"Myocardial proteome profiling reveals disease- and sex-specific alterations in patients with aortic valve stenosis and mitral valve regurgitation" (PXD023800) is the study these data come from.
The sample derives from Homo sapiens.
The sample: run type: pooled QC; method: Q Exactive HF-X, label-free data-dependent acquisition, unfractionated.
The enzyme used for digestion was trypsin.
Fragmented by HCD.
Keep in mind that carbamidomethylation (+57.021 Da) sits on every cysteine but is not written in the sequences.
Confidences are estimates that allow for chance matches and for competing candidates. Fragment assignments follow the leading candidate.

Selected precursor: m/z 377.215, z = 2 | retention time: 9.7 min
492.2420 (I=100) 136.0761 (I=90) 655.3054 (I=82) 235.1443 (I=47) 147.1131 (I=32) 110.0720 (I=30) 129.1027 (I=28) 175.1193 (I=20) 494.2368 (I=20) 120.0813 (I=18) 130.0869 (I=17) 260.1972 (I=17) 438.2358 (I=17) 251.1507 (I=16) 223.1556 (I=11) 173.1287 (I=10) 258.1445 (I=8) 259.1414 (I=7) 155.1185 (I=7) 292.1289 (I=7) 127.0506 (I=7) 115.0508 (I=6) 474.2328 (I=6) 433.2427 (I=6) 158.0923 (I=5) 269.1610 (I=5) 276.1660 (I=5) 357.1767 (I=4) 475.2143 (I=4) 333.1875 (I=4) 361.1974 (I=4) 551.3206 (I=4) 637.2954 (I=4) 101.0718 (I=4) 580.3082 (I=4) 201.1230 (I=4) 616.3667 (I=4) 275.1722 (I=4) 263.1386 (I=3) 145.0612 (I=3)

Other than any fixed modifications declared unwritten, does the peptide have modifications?
No reportable modification.

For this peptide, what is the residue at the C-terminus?
Lysine, symbol K.

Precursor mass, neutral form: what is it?
752.415 Da, the result of (m/z minus 1.00728) times 2.

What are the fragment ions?
147.11: y1
275.17: y3
616.37: y6
251.15: b2
129.10: y1-H2O
130.09: y1-NH3
258.14: y3-NH3
223.16: a2
110.07: immonium H

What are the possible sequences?
HLVEAGK
Certainty: fairly confident, 95%

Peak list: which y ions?
y1, y3 and y6.

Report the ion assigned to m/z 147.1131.
Assignment for m/z 147.1131: y1, i.e. the last residue (K), charge 1+.